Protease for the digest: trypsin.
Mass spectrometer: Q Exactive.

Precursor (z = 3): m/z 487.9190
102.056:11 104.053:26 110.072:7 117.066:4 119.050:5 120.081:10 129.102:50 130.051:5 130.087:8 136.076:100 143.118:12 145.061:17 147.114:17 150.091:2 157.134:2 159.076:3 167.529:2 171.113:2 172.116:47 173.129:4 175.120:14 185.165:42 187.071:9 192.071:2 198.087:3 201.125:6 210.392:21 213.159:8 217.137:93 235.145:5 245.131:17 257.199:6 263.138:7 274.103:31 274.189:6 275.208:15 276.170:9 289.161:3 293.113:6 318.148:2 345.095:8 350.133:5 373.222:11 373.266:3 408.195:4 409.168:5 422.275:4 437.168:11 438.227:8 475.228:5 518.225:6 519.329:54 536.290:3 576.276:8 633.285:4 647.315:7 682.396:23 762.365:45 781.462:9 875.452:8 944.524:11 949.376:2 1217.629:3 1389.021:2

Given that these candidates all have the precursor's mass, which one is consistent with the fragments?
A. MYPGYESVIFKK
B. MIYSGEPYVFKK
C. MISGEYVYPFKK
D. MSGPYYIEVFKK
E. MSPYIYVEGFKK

Candidate C, MISGEYVYPFKK. Totals of matched b and y ions: 3 for A, 7 for B, 10 for C, 3 for D and 3 for E.

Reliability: 99%
Marked peaks:
imm. Y	136.076
a2	217.137
y4	519.329
y1-H2O	129.102
internal SGE	274.103
imm. M	104.053
y5	682.396
y1	147.114
internal SG	145.061
b2	245.131
y2	275.208
y7	944.524
imm. E	102.056
internal PFK	373.222
internal SGEY	437.168
imm. F	120.081
y6	781.462
internal GE	187.071
internal FK	276.170
y1-NH3	130.087
internal YV	263.138
internal IS	201.125
y2-H2O	257.199
internal EY	293.113
b5	518.225
internal YV-CO	235.145
internal GEY	350.133
internal SG-CO	117.066
internal IS-CO	173.129
y3	422.275
internal YPF	408.195
y10	1217.629
internal YPFK	536.290
internal GE-CO	159.076